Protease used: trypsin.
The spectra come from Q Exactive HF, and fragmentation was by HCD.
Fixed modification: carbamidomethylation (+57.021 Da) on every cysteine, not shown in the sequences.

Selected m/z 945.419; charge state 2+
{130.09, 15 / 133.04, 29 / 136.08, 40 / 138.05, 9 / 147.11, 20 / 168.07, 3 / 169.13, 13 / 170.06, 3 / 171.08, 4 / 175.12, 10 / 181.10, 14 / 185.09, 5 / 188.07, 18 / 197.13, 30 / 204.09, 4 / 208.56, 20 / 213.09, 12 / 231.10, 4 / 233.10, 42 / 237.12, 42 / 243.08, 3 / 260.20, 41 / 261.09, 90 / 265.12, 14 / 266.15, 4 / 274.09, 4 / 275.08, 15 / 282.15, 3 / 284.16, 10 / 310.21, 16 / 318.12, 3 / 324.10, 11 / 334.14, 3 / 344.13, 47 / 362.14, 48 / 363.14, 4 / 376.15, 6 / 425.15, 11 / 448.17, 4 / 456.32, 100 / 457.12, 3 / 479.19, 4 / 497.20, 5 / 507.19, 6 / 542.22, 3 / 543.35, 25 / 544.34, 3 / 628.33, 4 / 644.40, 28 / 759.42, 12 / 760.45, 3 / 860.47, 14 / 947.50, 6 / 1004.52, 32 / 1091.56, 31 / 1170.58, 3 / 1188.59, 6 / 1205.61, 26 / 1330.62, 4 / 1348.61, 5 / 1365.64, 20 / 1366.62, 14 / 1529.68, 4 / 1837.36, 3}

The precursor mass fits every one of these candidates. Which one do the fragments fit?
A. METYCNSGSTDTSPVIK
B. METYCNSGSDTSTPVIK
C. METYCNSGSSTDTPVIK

Pick A, METYCNSGSTDTSPVIK. Count the b and y ions that match: 14 for A, 12 for B and 11 for C.

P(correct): 99%
Matched peaks: 130.09 y1-17 | 133.04 C(cam) immonium | 136.08 Y immonium | 147.11 y1 | 169.13 int. PV-28 | 185.09 int. SP | 197.13 int. PV | 213.09 int. ET-18 | 231.10 int. ET | 233.10 a2 | 237.12 int. TY-28 | 243.08 b2-18 | 260.20 y2 | 261.09 b2 | 265.12 int. TY | 266.15 int. SPV-18 | 275.08 int. CN | 284.16 int. SPV | 310.21 int. PVI | 324.10 int. YC | 334.14 a3 | 344.13 b3-18 | 362.14 b3 | 425.15 int. TYC | 456.32 y4 | 507.19 b4-18 | 543.35 y5 | 644.40 y6 | 759.42 y7 | 860.47 y8 | 947.50 y9 | 1004.52 y10 | 1091.56 y11 | 1188.59 y12-17 | 1205.61 y12 | 1348.61 y13-17 | 1365.64 y13